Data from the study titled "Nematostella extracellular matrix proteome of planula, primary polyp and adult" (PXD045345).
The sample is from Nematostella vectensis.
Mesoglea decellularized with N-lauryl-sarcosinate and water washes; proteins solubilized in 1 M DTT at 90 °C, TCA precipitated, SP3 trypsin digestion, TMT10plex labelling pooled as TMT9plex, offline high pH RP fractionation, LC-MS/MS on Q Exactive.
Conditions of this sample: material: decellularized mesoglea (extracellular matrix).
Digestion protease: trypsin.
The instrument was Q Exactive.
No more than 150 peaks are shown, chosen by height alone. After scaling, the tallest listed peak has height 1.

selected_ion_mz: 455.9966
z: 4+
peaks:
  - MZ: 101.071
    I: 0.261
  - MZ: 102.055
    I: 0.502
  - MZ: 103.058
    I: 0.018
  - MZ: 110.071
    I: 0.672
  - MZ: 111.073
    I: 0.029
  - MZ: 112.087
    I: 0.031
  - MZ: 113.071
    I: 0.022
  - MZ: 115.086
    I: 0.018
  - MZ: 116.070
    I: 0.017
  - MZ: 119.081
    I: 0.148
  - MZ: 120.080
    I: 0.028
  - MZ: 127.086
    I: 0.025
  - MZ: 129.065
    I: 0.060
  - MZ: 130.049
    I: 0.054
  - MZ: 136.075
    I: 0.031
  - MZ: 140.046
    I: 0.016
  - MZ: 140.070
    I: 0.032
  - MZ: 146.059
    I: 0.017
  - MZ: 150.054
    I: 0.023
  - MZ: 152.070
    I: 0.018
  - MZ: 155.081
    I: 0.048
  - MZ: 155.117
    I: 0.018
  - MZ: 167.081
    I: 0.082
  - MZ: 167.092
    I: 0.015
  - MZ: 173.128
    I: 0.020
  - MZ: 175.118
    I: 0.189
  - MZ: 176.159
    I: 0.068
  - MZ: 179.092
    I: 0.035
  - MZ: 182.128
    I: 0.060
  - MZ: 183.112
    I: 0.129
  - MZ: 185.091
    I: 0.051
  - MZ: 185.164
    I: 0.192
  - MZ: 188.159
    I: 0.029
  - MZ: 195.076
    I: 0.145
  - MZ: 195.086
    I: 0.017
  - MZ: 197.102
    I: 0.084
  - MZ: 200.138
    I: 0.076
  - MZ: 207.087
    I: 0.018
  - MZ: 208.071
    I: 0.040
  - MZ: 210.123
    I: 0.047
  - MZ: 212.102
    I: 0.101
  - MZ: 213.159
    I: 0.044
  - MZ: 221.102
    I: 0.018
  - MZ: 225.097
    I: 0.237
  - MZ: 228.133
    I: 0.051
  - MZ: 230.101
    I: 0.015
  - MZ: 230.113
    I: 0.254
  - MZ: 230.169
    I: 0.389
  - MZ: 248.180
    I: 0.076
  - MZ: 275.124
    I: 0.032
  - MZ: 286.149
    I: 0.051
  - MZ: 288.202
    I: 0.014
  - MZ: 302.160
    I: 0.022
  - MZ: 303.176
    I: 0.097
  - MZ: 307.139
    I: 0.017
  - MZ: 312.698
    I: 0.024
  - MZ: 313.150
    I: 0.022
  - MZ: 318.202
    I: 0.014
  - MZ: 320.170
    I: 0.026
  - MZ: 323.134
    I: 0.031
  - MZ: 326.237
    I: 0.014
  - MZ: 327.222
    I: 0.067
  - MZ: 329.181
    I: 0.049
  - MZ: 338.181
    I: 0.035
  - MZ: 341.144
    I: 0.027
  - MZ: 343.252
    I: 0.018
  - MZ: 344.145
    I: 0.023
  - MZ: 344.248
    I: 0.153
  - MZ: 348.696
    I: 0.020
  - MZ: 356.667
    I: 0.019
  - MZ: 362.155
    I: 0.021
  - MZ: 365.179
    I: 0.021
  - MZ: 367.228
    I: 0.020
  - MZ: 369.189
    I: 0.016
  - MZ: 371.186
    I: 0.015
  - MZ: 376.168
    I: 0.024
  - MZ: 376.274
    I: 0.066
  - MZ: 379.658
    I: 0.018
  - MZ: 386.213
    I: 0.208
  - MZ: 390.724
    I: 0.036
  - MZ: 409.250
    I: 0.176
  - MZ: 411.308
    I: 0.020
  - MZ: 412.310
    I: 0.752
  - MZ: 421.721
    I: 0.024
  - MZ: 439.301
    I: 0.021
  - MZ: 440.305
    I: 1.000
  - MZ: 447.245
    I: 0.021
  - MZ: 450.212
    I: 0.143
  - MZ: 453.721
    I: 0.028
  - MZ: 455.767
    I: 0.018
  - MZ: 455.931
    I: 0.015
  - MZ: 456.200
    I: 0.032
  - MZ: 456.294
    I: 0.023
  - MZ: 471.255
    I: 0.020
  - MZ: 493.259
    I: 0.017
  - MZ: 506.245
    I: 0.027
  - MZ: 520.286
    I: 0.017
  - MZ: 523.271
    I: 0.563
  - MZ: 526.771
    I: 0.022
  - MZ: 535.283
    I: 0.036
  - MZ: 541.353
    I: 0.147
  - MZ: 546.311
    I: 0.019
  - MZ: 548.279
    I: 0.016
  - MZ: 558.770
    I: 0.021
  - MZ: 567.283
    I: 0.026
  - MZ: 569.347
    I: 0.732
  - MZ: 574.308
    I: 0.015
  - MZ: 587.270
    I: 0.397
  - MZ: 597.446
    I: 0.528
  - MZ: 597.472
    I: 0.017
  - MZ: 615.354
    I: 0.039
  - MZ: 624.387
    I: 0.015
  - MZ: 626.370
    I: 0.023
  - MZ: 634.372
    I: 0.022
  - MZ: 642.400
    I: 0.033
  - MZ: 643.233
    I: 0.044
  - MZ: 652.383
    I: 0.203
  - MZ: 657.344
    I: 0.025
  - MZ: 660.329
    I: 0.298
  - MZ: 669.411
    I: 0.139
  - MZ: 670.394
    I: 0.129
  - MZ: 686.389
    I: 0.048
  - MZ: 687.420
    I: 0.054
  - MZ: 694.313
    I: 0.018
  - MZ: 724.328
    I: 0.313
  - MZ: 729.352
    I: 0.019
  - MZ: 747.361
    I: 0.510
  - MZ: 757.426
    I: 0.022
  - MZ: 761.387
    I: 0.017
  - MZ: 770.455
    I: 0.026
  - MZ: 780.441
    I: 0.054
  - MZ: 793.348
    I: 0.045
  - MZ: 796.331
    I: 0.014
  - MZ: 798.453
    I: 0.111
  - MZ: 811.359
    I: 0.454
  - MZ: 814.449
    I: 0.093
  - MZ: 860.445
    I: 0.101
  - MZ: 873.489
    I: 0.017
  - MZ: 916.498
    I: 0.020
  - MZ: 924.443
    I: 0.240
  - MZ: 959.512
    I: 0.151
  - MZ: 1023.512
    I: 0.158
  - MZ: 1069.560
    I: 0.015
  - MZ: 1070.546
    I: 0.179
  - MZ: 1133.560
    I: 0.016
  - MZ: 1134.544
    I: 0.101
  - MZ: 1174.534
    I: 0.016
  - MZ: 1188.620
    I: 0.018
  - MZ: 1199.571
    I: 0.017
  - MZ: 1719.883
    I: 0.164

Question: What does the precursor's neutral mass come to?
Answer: Result 1819.957 Da; calc: (m/z − 1.00728) × 4.

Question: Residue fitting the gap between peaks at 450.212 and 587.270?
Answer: Gap of 137.058 observed, consistent with residue mass 137.059 for histidine (H).

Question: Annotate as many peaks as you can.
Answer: immonium Q 101.07, immonium E 102.06, immonium E isotope 103.06, immonium H 110.07, immonium H isotope 111.07, immonium R-NH3 112.09, y1 175.12, int VI-CO 185.16, int SH-CO 197.10, int QV-CO 200.14, int SH-H2O 207.09, int TQ-H2O 212.10, int VI 213.16, int SH 225.10, int QV 228.13, int TQ 230.11, cleaved tag 230.17, int HH 275.12, y2-NH3 286.15, y2 303.18, int ISH-H2O 320.17, b1 327.22, int TQV 329.18, int ISH 338.18, int SHH-H2O 344.15, int SHH 362.16, y3-CH4SO 386.21, a2 412.31, b2 440.31, y3 450.21, y7-H2O++ 453.72, y4-CH4SO 523.27, a3 541.35, y9-H2O++ 567.28, b3 569.35, y4 587.27, a4 642.40, b4-H2O 652.38, y5-CH4SO 660.33, b4 670.39, y5 724.33, y6-CH4SO 747.36, a5 770.46, b5-H2O 780.44, y6-H2O 793.35, b5 798.45, y6 811.36, y7-CH4SO 860.45, y7 924.44, y8-CH4SO 959.51, y8 1023.51, y9-H2O 1133.56, y9-NH3 1134.54, y10-CH4SO 1188.62

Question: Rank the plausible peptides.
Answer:
1. (+229.16)-PIETQVISHHM(+15.99)QR, very strong

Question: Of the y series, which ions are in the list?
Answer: y1, y2, y3, y4, y5, y6, y7 and y8.

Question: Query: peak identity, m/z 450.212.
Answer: It is y3 at m/z 450.212: the last 3 residues (MQR), charge 1+.